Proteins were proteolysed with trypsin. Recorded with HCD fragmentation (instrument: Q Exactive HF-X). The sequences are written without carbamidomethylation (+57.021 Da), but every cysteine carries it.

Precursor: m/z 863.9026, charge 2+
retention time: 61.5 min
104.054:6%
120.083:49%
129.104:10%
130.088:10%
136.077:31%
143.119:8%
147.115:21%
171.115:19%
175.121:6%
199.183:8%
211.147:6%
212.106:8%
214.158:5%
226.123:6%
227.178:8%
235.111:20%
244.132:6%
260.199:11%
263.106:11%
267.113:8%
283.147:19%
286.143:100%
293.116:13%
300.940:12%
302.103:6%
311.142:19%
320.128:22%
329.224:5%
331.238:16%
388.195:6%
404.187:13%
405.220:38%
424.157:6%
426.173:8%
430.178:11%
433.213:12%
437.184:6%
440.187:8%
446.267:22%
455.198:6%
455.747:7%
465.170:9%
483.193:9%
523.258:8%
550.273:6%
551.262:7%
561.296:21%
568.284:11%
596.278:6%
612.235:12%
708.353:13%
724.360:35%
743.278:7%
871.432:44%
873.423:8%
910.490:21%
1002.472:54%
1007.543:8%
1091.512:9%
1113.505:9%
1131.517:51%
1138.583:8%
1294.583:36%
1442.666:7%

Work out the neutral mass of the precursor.
Evaluating 2 × (m/z − 1.00728) gives 1725.791 Da.

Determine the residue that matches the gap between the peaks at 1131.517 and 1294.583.
The separation is 163.066, consistent with tyrosine (Y) at residue mass 163.063.

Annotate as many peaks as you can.
147.115 (y1 +K); 260.199 (y2 +I); 331.238 (y3 +A); 446.267 (y4 +D); 561.296 (y5 +D); 724.360 (y6 +Y); 871.432 (y7 +F); 1002.472 (y8 +M); 1131.517 (y9 +E); 1294.583 (y10 +Y); 171.115 (b2 +LG); 286.143 (b3 +D); 433.213 (b4 +F); 596.278 (b5 +Y); 129.104 (y1-H2O); 130.088 (y1-NH3); 1113.505 (y9-H2O); 143.119 (a2); 405.220 (a4); 568.284 (a5); 235.111 (internal DF-CO); 263.106 (internal DF); 283.147 (internal FY-CO); 293.116 (internal YE); 302.103 (internal DDA); 311.142 (internal FY); 320.128 (internal GDF); 424.157 (internal YEM); 426.173 (internal DFY); 440.187 (internal FYE); 465.170 (internal YDDA); 483.193 (internal GDFY); 104.054 (immonium M); 120.083 (immonium F); 136.077 (immonium Y)

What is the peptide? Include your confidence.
{"LGDFYEMFYDDAIK": 0.99}

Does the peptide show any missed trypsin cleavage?
None present.